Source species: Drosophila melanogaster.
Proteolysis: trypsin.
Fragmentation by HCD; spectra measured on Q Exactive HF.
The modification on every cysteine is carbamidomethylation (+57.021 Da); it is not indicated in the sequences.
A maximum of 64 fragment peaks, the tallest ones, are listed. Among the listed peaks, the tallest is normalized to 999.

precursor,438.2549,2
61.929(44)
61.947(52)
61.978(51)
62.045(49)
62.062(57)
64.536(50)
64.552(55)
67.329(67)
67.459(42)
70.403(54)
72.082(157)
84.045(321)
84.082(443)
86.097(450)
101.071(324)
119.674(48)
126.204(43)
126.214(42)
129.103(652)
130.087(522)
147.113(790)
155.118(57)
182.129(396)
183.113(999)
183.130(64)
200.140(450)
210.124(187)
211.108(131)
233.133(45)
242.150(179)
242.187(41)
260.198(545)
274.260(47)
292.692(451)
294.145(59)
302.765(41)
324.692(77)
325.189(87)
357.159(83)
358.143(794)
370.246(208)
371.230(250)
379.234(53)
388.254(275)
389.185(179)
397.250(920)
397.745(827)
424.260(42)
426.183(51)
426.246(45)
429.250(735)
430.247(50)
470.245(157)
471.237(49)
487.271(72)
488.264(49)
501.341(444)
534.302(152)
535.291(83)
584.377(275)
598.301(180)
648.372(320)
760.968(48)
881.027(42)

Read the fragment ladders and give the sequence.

The 2+ precursor ion, m/z 438.2549, has neutral mass 874.495 Da.

Here is the y series, read from the C-terminus and starting from water plus a proton (19.018):
y1 147.113: +128.095 = K
y2 260.198: +113.085 = L/I
y3 388.254: +128.056 = Q
y4 501.341: +113.087 = L/I
y5 648.372: +147.031 = M(+15.99)
End of the y ladder to MH+: 227.13 = a gap that could be A + R, or L/I + N, or Q + V

So far the sequence reads (227.13 Da)M(ox)LQLK, with masses in place of the unread parts. Mass does not tell L from I, so L stands for either.

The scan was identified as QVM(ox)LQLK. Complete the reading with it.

QV weighs 227.127, for the gap of 227.13.
Total: 874.495 Da calculated, 874.495 Da from the precursor.

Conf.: 99%
Annotation: {"72.082": "imm(V)", "84.045": "imm(Q-17)", "84.082": "imm(K-17)", "86.097": "imm(L/I)", "101.071": "a1", "129.103": "y1-18", "130.087": "y1-17", "147.113": "y1", "200.140": "a2", "210.124": "b2-18", "211.108": "b2-17", "242.150": "int LQ", "242.187": "y2-18", "260.198": "y2", "292.692": "y5-64^2", "324.692": "y5^2", "357.159": "b3-18", "358.143": "b3-17", "370.246": "y3-18", "371.230": "y3-17", "388.254": "y3", "389.185": "int M(ox)LQ", "424.260": "b4-64", "429.250": "p-18^2", "470.245": "b4-18", "501.341": "y4", "584.377": "y5-64", "598.301": "b5-18", "648.372": "y5"}